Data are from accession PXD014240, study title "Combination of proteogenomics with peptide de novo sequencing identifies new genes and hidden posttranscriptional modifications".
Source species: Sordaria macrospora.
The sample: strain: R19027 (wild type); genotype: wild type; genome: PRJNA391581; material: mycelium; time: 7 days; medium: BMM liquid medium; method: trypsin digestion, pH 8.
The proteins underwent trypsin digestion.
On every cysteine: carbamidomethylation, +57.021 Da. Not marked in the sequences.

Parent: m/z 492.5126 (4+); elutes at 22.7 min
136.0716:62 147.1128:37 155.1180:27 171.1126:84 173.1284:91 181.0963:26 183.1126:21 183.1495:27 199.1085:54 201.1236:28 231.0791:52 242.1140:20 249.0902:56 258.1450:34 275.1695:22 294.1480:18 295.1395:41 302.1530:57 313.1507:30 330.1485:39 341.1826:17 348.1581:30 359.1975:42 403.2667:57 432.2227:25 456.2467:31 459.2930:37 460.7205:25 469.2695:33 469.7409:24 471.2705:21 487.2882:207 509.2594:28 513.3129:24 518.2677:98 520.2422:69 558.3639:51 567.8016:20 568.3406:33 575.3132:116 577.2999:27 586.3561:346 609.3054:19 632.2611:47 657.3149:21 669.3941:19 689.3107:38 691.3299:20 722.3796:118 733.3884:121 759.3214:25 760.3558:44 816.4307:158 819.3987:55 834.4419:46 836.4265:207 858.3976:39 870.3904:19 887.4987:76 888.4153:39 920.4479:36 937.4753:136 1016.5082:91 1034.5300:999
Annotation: y1 +K = 147.1128 | y2 +Q = 275.1695 | y3 +K = 403.2667 | y5 +GD = 575.3132 | y6 +F = 722.3796 | y7 +N = 836.4265 | y8 +T = 937.4753 | y9 +P = 1034.5300 | y12(2+) +M[Oxidation]TV = 691.3299 | b5 = 487.2882 | b6 +V = 586.3561 | b7 +M[Oxidation] = 733.3884 | b8 +T = 834.4419 | y2-17 = 258.1450 | y7-17 = 819.3987 | y8-17 = 920.4479 | y8-17(2+) = 460.7205 | y9-18 = 1016.5082 | y9-17(2+) = 509.2594 | y11-17(2+) = 609.3054 | b5-18 = 469.2695 | b6-18 = 568.3406 | b7-64 = 669.3941 | b8-18 = 816.4307 | a5 = 459.2930 | a6 = 558.3639 | int(AV) = 171.1126 | int(VT-28) = 173.1284 | int(PT-18) = 181.0963 | int(VT-18) = 183.1126 | int(PT) = 199.1085 | int(VT) = 201.1236 | int(M[Oxidation]T-18) = 231.0791 | int(M[Oxidation]T) = 249.0902 | int(PTN-18) = 295.1395 | int(PTN) = 313.1507 | int(VM[Oxidation]T-18) = 330.1485 | int(VM[Oxidation]T) = 348.1581
Leading candidate: KVTSAVM[Oxidation]TVPTNFGDKQK
How sure: almost certain
Modified residues: oxidation on M7 | Formula: C85H143N23O28S | Precursor mass error: +1.0 ppm | Bond coverage: 12 of 17 | Protein: Ribosome-associated complex subunit SSZ1 (SMACR_01370, A0A8S8ZW18) | Species: Sordaria macrospora | Measured neutral mass: 1966.021 Da